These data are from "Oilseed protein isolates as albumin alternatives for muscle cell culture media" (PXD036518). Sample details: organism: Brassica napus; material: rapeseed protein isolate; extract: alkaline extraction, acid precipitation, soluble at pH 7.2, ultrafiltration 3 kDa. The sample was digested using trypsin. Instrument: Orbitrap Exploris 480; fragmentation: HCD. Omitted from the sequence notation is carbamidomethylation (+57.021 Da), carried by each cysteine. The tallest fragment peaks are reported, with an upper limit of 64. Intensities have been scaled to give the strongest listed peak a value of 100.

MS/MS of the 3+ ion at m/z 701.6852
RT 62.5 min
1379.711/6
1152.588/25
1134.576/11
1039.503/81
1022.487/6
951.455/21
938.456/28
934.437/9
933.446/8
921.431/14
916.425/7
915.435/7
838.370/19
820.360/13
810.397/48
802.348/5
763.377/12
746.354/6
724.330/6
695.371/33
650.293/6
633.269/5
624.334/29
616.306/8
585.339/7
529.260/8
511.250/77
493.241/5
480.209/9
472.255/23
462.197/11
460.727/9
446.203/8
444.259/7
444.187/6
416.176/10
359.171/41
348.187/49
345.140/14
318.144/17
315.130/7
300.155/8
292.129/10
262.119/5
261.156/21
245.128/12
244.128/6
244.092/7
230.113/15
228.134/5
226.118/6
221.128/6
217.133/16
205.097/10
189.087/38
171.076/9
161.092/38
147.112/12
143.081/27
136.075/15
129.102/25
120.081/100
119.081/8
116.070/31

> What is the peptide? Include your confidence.
- STFGSPFNLLTQDAIYSNK (high, 99%)

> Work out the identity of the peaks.
120.08  immonium F
1039.50  y(9)
511.25  y(4)
348.19  y(3)
810.40  y(7)
359.17  int PFN
161.09  a(2)
189.09  b(2)
695.37  y(6)
624.33  y(5)
938.46  y(8)
1152.59  y(10)
129.10  y(1)-H2O
472.26  int PFNL
261.16  y(2)
951.46  b(9)
838.37  b(8)
318.14  b(3)-H2O
217.13  int PF-CO
230.11  int TQ
136.08  immonium Y
345.14  int TQD
921.43  y(8)-NH3
820.36  b(8)-H2O
245.13  int PF
147.11  y(1)
1134.58  y(10)-H2O
462.20  b(5)-H2O
416.18  int TQDA
292.13  int FGS
205.10  int FG
480.21  b(5)
934.44  b(9)-NH3
460.73  y(8)-H2O 2+
171.08  b(2)-H2O
446.20  int SPFN
300.16  int DAI
933.45  b(9)-H2O
315.13  int QDA
244.09  int QD
585.34  int PFNLL
244.13  y(2)-NH3
724.33  b(7)
1379.71  y(12)
228.13  int NL
262.12  int FN
493.24  y(4)-H2O

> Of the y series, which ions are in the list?
y1, y2, y3, y4, y5, y6, y7, y8, y9, y10 and y12.

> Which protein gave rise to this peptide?
(rape) hypothetical protein (BnaA01g24560D, A0A078H9R3, Brassica napus), residues 270 to 288.